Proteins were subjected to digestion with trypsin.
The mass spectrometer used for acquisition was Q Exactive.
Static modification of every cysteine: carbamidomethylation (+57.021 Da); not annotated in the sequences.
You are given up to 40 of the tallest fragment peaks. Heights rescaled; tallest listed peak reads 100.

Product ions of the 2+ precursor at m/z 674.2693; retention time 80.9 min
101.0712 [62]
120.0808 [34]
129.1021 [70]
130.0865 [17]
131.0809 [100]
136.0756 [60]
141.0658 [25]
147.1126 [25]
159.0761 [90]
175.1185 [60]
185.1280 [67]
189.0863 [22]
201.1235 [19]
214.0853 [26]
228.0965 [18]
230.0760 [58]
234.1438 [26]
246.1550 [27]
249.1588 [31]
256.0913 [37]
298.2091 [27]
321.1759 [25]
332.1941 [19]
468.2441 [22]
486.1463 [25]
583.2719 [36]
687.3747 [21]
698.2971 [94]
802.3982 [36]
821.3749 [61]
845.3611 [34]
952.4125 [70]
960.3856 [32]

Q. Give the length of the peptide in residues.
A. 12 residues long.

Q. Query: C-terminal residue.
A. It is lysine (K).

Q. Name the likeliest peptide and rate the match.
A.
1. ASDNDFDDFSSK | very high, 99%

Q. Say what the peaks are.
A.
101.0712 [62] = unknown
120.0808 [34] = imm F
129.1021 [70] = y1-18
130.0865 [17] = y1-17
131.0809 [100] = a2
136.0756 [60] = unknown
141.0658 [25] = b2-18
147.1126 [25] = y1
159.0761 [90] = b2
175.1185 [60] = unknown
185.1280 [67] = unknown
189.0863 [22] = unknown
201.1235 [19] = unknown
214.0853 [26] = unknown
228.0965 [18] = unknown
230.0760 [58] = int(DN)
234.1438 [26] = y2
246.1550 [27] = unknown
249.1588 [31] = unknown
256.0913 [37] = b3-18
298.2091 [27] = unknown
321.1759 [25] = y3
332.1941 [19] = unknown
468.2441 [22] = y4
486.1463 [25] = b5-17
583.2719 [36] = y5
687.3747 [21] = unknown
698.2971 [94] = y6
802.3982 [36] = unknown
821.3749 [61] = unknown
845.3611 [34] = y7
952.4125 [70] = unknown
960.3856 [32] = y8

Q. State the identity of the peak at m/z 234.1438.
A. It is y2 at m/z 234.1438: the last 2 residues (SK), charge 1+.

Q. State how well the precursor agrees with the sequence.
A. m/z (calc) = 674.2704; error = -1.6 ppm.

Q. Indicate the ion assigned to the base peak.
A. m/z: 131.0809 | Ion: a2 | Description: the first 2 residues (AS), charge 1+, minus CO

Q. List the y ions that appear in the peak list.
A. y1, y2, y3, y4, y5, y6, y7 and y8.